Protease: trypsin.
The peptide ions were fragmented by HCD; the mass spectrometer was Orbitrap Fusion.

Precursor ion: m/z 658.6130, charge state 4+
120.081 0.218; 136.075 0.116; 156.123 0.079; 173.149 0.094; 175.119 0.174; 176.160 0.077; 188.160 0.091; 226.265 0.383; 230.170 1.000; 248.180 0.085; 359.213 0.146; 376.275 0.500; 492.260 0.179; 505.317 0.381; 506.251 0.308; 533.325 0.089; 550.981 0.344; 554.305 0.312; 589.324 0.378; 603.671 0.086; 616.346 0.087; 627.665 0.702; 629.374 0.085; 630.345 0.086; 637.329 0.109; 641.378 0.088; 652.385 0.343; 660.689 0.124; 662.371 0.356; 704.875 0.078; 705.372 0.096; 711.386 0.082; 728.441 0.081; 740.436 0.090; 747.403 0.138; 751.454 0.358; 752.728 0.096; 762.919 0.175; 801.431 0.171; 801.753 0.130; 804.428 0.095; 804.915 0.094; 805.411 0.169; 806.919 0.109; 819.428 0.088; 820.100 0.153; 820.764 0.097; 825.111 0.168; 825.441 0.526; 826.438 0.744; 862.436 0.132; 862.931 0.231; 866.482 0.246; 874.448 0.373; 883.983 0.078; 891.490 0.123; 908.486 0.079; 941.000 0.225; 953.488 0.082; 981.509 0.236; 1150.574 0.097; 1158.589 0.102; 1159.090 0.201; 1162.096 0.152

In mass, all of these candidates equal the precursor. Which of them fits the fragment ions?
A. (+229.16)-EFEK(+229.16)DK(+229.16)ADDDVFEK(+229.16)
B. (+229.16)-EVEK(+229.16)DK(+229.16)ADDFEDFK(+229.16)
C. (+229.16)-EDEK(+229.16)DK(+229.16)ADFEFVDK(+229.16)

A: (+229.16)-EFEK(+229.16)DK(+229.16)ADDDVFEK(+229.16).

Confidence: 0.99
Annotation: 120.081 imm. F; 230.170 intact tag; 359.213 b1; 376.275 y1; 505.317 y2; 550.981 b8(3+); 554.305 b5(2+); 589.324 b9(3+); 627.665 b10(3+); 652.385 y3; 660.689 b11(3+); 751.454 y4; 752.728 b13(3+); 762.919 y9(2+); 866.482 y5; 941.000 b10(2+); 981.509 y6